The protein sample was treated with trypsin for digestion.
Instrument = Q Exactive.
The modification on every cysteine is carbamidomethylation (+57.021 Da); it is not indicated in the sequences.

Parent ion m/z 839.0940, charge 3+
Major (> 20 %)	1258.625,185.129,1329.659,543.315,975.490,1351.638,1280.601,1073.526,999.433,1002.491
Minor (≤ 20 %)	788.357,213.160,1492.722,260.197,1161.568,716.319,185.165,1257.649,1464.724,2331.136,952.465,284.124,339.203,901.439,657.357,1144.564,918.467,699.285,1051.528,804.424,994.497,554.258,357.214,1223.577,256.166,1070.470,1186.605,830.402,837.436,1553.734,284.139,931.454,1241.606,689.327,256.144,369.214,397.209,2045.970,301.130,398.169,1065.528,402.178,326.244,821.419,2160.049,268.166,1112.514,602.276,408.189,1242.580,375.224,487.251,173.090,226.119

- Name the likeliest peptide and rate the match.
  LAATLSDITHYAPWGNFNPADIK (prob. 99%)

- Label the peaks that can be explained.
  - 173.090: internal-AT
- 185.129: b(2)
- 256.144: internal-PW-CO
- 256.166: b(3)
- 260.197: y(2)
- 284.124: internal-PAD
- 284.139: internal-PW
- 301.130: internal-HY
- 339.203: b(4)-H2O
- 357.214: b(4)
- 375.224: y(3)
- 397.209: internal-PADI
- 398.169: internal-NPAD
- 402.178: internal-THY
- 543.315: y(5)
- 602.276: internal-PWGNF
- 657.357: y(6)
- 716.319: internal-PWGNFN
- 804.424: y(7)
- 901.439: y(8)-NH3
- 918.467: y(8)
- 975.490: y(9)
- 1161.568: y(10)
- 1186.605: b(11)
- 1241.606: y(11)-NH3
- 1257.649: b(12)
- 1258.625: y(11)
- 1329.659: y(12)
- 1492.722: y(13)
- 2045.970: y(18)
- 2331.136: y(21)